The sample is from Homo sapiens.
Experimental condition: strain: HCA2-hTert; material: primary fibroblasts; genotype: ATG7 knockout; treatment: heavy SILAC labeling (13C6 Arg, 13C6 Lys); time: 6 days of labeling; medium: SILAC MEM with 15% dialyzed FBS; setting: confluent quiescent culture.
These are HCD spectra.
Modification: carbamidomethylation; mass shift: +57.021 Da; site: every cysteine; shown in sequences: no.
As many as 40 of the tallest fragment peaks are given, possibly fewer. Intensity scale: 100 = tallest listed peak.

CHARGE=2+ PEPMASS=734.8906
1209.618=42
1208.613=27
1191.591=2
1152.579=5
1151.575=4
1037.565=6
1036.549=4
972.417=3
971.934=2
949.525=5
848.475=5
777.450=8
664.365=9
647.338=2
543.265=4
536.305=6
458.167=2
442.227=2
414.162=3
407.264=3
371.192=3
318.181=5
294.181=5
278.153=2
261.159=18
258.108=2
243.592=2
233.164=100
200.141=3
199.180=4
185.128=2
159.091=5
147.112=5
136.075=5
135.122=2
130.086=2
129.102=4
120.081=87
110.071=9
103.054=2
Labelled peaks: 147.112: y1 +K | 294.181: y2 +F | 407.264: y3 +L | 536.305: y4 +E | 664.365: y5 +Q | 777.450: y6 +I | 848.475: y7 +A | 949.525: y8 +T | 1208.613: y11 +GN(+0.98)S | 261.159: b2 +FI | 318.181: b3 +G | 129.102: y1-H2O | 130.086: y1-NH3 | 647.338: y5-NH3 | 1191.591: y11-NH3 | 233.164: a2 | 185.128: int(AI) | 258.108: int(QE) | 371.192: int(IQE) | 442.227: int(AIQE) | 120.081: imm. F
Best hit: FIGN(+0.98)STAIQELFK
Confidence: 99%
Formula: C68H105N15O21
Theoretical neutral mass: 1467.7609 Da
Error: +3.9 ppm
Intensity explained: 74%
Stretches of unproven order: F1-I2, N4-S5